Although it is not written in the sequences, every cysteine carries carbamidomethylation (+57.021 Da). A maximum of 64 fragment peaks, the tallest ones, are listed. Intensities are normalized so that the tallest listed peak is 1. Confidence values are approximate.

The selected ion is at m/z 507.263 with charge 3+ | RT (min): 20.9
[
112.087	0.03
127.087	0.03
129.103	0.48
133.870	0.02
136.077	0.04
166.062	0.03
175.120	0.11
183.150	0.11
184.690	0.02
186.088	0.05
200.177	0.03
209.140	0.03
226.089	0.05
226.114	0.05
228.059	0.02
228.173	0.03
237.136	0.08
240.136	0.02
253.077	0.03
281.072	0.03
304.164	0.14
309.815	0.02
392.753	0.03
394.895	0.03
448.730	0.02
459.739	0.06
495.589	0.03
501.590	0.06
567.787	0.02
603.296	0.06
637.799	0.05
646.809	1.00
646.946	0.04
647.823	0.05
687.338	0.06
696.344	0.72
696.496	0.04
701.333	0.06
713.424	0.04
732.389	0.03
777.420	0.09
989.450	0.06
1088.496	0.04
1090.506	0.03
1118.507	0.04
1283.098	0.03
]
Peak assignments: 112.09: immonium R-NH3, 175.12: y1, 200.18: a2, 228.17: b2, 304.16: y2, 459.74: y7 2+, 501.59: precursor-NH3 3+, 603.30: y10 2+, 637.80: y11-H2O 2+, 646.81: y11 2+, 687.34: y12-H2O 2+, 696.34: y12 2+
ID: KVSASEERSLEER
Estimated confidence: very high, 99%
Bond coverage: 6 of 12
Protein: Titin (TTN, A0ABM5EUM0)
Location: 34610-34622

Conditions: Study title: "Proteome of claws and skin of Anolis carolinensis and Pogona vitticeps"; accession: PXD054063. The study covers Anolis carolinensis and Pogona vitticeps. Sample conditions: material: back skin. Digest: trypsin. The fragmentation method was HCD, and the measurements were made on Orbitrap Exploris 480.